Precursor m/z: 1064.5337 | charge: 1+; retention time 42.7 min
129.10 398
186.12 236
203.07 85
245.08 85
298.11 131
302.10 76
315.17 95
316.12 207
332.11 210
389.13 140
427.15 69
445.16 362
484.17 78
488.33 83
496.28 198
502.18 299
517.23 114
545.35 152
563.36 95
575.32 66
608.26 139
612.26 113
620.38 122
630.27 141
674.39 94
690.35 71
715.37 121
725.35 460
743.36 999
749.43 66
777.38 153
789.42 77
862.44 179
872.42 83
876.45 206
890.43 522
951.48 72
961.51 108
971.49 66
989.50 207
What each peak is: 563.36 is y5 | 620.38 is y6 | 749.43 is y7 | 951.48 is y9 | 316.12 is b3 | 445.16 is b4 | 502.18 is b5 | 743.36 is b7 | 890.43 is b8 | 989.50 is b9 | 484.17 is b5-H2O | 612.26 is b6-H2O | 725.35 is b7-H2O | 872.42 is b8-H2O | 971.49 is b9-H2O | 715.37 is a7 | 862.44 is a8 | 961.51 is a9 | 186.12 is int. GK | 203.07 is int. SD | 245.08 is int. DE | 302.10 is int. DEG | 315.17 is int. EGK | 332.11 is int. SDE | 389.13 is int. SDEG | 488.33 is int. KLFV
Possible sequences:
1) [Acetyl]-ASDEGKLFVG (0.99)
Mods: acetylation on the N-terminus; Monoisotopic mass: 1063.5186 Da; Explained intensity: 72%; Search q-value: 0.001; Protein match: Cold-inducible RNA-binding protein (CIRBP, Q14011); Species: Homo sapiens; Observed mass: 1063.526 Da; Residues whose order the peaks leave open: S2-D3, K6-L7

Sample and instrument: Biological source: Homo sapiens. The sample: strain: Karpas-1106P; material: cells (cell line); health: primary mediastinal large B-cell lymphoma; extract: HLA class-I bound peptides (W6/32 immunopurification). The analysis was done without digesting the sample with a protease. Acquired on Q Exactive with HCD.